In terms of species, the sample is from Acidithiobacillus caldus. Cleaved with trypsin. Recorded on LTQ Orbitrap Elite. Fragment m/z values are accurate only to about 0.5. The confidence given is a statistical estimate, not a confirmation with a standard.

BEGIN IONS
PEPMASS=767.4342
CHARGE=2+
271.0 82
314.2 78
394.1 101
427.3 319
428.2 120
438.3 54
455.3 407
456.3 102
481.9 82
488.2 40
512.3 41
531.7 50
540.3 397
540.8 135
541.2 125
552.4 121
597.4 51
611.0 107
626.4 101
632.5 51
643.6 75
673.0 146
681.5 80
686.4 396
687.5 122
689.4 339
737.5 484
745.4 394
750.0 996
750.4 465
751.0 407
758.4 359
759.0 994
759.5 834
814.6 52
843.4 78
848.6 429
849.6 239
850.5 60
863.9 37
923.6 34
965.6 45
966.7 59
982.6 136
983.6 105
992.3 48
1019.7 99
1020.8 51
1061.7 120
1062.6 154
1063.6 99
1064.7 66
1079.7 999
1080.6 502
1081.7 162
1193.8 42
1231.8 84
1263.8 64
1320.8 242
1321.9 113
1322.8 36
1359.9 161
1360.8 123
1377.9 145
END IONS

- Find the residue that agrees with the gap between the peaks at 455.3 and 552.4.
  The step is 97.1; proline (P) has residue mass 97.1 and matches it.

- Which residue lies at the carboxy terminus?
  R, that is, arginine.

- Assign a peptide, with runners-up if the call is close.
  GRGALPPAKPTGQQR - 0.98

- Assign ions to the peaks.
  314.2	a4
427.3	a5
438.3	b5-NH3
455.3	b5
456.3	b5 isotope
488.2	y4
540.3	y10 2+
552.4	b6
686.4	y6
687.5	y6 isotope
758.4	precursor-H2O 2+
814.6	y7
848.6	b9
849.6	b9 isotope
965.6	y9-NH3
982.6	y9
983.6	y9 isotope
1061.7	y10-H2O
1062.6	y10-NH3
1063.6	y10-NH3 isotope
1079.7	y10
1080.6	y10 isotope
1231.8	b13
1263.8	y12
1320.8	y13
1321.9	y13 isotope
1359.9	b14
1360.8	b14 isotope

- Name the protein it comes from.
  Carboxysome shell protein (BAE27_10680, A0A1E7YL28), residues 168 to 182.

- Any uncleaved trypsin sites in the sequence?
  1; cleavage was missed after R2.